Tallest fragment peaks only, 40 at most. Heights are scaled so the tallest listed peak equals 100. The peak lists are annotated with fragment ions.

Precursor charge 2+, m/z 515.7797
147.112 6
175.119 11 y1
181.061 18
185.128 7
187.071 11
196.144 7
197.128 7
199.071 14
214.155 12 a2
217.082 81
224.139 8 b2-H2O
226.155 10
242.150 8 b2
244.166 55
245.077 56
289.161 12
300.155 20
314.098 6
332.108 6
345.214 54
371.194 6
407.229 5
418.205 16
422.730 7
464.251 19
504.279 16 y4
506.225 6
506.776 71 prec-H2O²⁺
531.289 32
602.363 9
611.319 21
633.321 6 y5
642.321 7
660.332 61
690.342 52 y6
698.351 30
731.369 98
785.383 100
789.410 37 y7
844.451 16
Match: QLVGETLDR
Confidence: 0.99
Modifications: none | Mass error: -0.6 ppm | Backbone bonds with an ion: 5 of 8 | Precursor neutral mass: 1029.545 Da | Stretches of unproven order: Q1-L2, T6-D8
Apparently also in the isolation window: DESSFGYPK (2+, m/z 515.23): y1 147.112, y2 244.166, b2 245.077, b3 332.108, y3 407.229, y4 464.251, y5 611.319, y6 698.351, y7 785.383

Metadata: Species listed for the study: Yarrowia lipolytica and Rhodotorula toruloides. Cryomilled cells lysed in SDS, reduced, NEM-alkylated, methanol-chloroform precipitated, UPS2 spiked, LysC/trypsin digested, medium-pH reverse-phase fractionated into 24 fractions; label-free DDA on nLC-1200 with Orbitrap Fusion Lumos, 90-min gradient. The sample: strain: IFO0880; material: cells; method: label-free data-dependent acquisition, Orbitrap Fusion Lumos. The sample was digested using trypsin. The peptide ions were fragmented by HCD.